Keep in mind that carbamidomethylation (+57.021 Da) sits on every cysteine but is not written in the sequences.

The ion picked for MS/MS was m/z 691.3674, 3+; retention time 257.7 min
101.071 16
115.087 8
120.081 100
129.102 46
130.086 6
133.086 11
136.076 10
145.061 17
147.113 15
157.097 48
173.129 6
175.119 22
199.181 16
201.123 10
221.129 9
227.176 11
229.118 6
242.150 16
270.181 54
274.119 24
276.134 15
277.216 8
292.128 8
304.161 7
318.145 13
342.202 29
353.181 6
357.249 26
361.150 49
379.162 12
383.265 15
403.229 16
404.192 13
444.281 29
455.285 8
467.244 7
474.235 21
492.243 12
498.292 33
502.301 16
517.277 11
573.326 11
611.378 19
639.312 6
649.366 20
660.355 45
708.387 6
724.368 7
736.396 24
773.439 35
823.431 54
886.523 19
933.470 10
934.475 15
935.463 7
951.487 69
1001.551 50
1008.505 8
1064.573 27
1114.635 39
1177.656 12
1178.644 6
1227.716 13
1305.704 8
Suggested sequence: [+43.0058]-TFSLFQQLIQSSFVVER (confidence 0.99)
Monoisotopic mass: 2071.0738 Da; Intensity explained: 51%; Bonds covered: 16 of 16; Protein match: Signal transducer and activator of transcription 1-alpha/beta (STAT1, P42224); Protein's organism: Homo sapiens
What each peak is:
y1+	175.119
y2+	304.161
y3+	403.229
y4+	502.301
y5+	649.366
y6+	736.396
y7+	823.431
y8+	951.487
y9+	1064.573
y10+	1177.656
y11+	1305.704
b1+	145.061
b2+	292.128
b3+	379.162
b4+	492.243
b5+	639.312
b8+	1008.505
y8-H2O+	933.470
y8-H2O++	467.244
y12-H2O++	708.387
b2-H2O+	274.119
b3-H2O+	361.150
b4-H2O+	474.235
int. SL-CO	173.129
int. LI-CO	199.181
int. SL	201.123
int. LI	227.176
int. VE	229.118
int. QL	242.150
int. FQ	276.134
int. FQQ	404.192
int. LFQQ	517.277
imm Q	101.071
imm F	120.081

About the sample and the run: The sample was obtained from Homo sapiens. Experimental condition: material: cell line; strain: KURAMOCHI. Proteolysis was carried out with trypsin. Fragmentation was done with HCD.